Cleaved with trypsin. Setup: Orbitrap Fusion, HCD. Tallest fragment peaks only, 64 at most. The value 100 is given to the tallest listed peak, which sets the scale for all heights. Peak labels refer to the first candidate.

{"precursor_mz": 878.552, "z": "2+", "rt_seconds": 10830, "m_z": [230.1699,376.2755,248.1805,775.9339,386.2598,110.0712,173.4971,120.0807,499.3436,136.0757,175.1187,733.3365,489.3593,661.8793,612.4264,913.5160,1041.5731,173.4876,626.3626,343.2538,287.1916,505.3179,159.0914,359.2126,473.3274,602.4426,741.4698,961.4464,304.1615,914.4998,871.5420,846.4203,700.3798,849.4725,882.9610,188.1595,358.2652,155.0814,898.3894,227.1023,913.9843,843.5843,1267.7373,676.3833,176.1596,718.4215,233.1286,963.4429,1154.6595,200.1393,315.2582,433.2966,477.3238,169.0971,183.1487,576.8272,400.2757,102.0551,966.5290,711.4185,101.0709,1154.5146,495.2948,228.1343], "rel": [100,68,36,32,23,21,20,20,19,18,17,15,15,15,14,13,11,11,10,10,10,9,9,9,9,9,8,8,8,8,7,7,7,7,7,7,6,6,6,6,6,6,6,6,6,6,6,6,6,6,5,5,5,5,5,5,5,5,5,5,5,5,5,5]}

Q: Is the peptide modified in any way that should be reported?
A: Yes. Reportable: a TMT 6/10/11-plex tag on the N-terminus and a TMT 6/10/11-plex tag on K12.

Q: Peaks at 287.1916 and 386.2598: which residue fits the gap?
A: The gap amounts to 99.0682; the matching residue is valine (V) at residue mass 99.0684.

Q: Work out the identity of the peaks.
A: 101.0709 (immonium Q) | 102.0551 (immonium E) | 230.1699 (whole tag) | 287.1916 (b1) | 358.2652 (a2) | 376.2755 (y1) | 386.2598 (b2) | 489.3593 (y2) | 499.3436 (b3) | 602.4426 (y3) | 612.4264 (b4) | 741.4698 (b5) | 843.5843 (y5) | 913.5160 (b7) | 1041.5731 (b8) | 1154.6595 (b9) | 1267.7373 (b10)

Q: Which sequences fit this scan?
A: (tmt)-GVIIEGDQLLIK(tmt)
Conf.: near certain

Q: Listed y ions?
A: y1, y2, y3 and y5.

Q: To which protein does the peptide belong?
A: Platelet endothelial cell adhesion molecule (PECAM1, Q95242), residues 244 to 255; number of other genes with the same peptide: 2.

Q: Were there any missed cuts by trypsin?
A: There are none.